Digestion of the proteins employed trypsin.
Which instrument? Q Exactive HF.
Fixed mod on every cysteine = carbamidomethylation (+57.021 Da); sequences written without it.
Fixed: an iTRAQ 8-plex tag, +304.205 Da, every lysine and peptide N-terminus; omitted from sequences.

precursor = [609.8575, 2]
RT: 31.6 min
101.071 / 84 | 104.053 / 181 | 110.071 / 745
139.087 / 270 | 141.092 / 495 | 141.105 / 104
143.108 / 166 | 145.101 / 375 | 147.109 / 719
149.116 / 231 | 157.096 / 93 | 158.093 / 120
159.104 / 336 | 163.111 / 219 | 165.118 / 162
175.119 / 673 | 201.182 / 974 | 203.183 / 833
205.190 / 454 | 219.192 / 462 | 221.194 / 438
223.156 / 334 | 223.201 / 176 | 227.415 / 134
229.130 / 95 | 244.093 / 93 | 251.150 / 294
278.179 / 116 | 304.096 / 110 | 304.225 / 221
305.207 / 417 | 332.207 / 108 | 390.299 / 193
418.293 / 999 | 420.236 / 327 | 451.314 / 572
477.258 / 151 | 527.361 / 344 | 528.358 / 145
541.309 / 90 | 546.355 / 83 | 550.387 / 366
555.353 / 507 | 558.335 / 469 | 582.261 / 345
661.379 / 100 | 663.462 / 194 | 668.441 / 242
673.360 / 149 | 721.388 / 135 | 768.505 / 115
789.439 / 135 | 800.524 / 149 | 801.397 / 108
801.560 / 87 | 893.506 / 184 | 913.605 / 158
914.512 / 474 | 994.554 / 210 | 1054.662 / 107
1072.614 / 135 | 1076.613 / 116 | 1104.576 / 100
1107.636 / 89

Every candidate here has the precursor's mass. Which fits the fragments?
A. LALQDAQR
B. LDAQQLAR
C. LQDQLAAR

C
Totals of matched b and y ions: 2 for A, 2 for B and 7 for C.

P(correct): 95%
Assigned peaks:
- 101.071: imm. Q
- 158.093: y1-NH3
- 175.119: y1
- 229.130: y2-NH3
- 390.299: a1
- 418.293: b1
- 541.309: y5-NH3
- 546.355: b2
- 558.335: y5
- 661.379: b3
- 673.360: y6
- 789.439: b4